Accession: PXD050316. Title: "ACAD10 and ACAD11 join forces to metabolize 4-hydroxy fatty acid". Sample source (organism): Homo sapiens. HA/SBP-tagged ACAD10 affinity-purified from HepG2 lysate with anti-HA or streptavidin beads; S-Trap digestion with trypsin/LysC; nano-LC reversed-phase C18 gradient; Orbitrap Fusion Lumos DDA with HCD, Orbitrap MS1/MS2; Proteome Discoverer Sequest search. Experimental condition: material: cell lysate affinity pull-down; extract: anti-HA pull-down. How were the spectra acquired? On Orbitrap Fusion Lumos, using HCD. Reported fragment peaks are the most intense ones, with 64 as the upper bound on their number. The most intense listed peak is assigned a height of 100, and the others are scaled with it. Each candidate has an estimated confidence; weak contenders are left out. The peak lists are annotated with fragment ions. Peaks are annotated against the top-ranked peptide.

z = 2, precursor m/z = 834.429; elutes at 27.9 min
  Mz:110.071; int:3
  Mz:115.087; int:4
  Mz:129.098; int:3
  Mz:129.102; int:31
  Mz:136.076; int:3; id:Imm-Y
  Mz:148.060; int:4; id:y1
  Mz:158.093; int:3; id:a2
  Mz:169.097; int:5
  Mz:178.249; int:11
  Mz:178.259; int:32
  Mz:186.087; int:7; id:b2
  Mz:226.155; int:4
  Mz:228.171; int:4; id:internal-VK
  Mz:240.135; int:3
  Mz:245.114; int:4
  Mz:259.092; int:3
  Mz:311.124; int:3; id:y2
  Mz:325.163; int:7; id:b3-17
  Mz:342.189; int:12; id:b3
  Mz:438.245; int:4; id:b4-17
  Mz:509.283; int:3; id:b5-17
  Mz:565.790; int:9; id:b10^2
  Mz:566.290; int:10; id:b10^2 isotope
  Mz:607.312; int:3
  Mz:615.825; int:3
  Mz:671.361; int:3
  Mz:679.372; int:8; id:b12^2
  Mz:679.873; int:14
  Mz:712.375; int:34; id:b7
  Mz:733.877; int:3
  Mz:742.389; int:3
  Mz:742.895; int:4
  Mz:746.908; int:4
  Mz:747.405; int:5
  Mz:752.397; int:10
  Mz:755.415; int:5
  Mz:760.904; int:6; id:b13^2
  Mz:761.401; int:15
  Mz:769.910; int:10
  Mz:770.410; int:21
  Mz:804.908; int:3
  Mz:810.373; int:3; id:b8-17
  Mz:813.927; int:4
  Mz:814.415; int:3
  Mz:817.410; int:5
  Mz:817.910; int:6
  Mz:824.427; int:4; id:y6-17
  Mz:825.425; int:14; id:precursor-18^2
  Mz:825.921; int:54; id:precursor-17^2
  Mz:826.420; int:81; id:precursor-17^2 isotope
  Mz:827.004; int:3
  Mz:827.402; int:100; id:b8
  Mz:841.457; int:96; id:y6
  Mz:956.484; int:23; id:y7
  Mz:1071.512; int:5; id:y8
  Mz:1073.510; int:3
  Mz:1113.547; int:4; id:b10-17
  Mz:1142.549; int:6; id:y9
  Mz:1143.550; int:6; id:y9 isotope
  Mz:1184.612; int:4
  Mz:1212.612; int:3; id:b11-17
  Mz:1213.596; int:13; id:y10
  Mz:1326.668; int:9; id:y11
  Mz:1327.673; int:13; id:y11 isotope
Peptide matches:
1. NARLAADDFRVKYE, 99%
Modifications: none
Elemental formula: C73H114N22O23
Matched intensity: 70%
Bond coverage: 10 of 13
Protein's organism: Homo sapiens
Observed mass: 1666.843 Da
Termini: one end was not made by the enzyme
Residues whose order the peaks leave open: N1-A2, F9-R10, V11-K12